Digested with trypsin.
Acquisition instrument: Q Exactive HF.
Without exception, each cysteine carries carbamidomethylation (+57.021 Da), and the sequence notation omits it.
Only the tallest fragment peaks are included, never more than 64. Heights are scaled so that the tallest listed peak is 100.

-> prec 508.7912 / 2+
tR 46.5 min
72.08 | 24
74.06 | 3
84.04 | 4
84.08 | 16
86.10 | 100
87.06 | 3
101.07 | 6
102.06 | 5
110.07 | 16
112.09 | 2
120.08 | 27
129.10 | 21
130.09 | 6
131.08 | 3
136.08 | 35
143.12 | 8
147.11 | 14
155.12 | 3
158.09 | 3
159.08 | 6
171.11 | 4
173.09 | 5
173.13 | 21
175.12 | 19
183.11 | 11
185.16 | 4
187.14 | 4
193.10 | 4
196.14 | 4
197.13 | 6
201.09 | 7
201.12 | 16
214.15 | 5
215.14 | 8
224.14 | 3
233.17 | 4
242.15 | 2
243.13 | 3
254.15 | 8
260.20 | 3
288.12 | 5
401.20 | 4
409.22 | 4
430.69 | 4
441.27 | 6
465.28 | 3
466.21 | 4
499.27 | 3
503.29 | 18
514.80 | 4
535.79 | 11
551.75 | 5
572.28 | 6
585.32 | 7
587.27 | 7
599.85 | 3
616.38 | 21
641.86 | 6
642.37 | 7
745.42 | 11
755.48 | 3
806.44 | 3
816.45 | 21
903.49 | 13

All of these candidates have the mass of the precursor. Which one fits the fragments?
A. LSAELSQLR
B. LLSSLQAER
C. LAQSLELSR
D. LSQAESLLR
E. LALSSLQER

A, namely LSAELSQLR. Matching the b and y ions to the spectrum gives 8 for A, 3 for B, 2 for C, 4 for D and 2 for E.

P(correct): 99%
Assigned peaks: 175.12 y1; 503.29 y4; 616.38 y5; 745.42 y6; 816.45 y7; 903.49 y8; 201.12 b2; 401.20 b4; 158.09 y1-NH3; 183.11 b2-H2O; 254.15 b3-H2O; 173.13 a2; 131.08 SA-CO internal; 159.08 SA internal; 173.09 AE-CO internal; 201.09 AE internal; 214.15 QL-CO internal; 215.14 EL-CO internal; 242.15 QL internal; 243.13 EL internal; 288.12 SAE internal; 84.04 immonium E-H2O; 86.10 immonium L/I; 101.07 immonium Q; 102.06 immonium E; 112.09 immonium R-NH3